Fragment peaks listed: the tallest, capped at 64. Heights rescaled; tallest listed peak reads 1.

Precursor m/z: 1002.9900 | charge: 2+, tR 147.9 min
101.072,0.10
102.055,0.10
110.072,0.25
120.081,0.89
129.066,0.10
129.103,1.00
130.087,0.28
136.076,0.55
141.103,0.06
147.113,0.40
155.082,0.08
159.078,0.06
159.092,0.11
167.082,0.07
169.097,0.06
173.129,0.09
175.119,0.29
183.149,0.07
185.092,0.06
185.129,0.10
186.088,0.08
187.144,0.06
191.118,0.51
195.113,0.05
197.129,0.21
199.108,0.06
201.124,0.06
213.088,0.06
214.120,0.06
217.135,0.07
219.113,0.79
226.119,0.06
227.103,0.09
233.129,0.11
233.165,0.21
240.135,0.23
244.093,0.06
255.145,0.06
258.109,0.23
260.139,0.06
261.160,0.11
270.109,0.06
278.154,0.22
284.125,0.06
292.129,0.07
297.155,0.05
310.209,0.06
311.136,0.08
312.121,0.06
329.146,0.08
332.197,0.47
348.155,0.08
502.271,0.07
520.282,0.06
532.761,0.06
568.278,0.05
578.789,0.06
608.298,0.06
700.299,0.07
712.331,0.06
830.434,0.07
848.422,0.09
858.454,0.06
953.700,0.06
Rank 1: AFLFEKYQEAQEEIMK via the M+1 peak (prob. 0.80); or AFLFEKYQ[Deamidated]EAQEEIMK (prob. 0.05)
Protein: Ankycorbin (RAI14, Q9P0K7)
Location: 595-610
Measured neutral mass: 2003.965 Da (M+1 peak)
Marked peaks (first sequence): 101.072 is imm. Q; 102.055 is imm. E; 120.081 is imm. F; 129.103 is y1-H2O; 130.087 is y1-NH3; 136.076 is imm. Y; 147.113 is y1; 191.118 is a2; 219.113 is b2; 233.165 is int FL-CO; 258.109 is int QE; 261.160 is int FL; 278.154 is y2; 292.129 is int YQ; 311.136 is int QEA-H2O; 329.146 is int QEA; 332.197 is b3; 502.271 is y4-H2O; 520.282 is y4; 568.278 is int FEKY; 578.789 is b9++; 848.422 is y7

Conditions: In terms of species, the sample is from Homo sapiens. Experimental condition: strain: primary human umbilical vein endothelial cells (HUVEC); material: cells; extract: nuclear protein fraction; treatment: untreated control; method: Q Exactive, data-dependent label-free. The digest was prepared with trypsin. Fragmentation = HCD.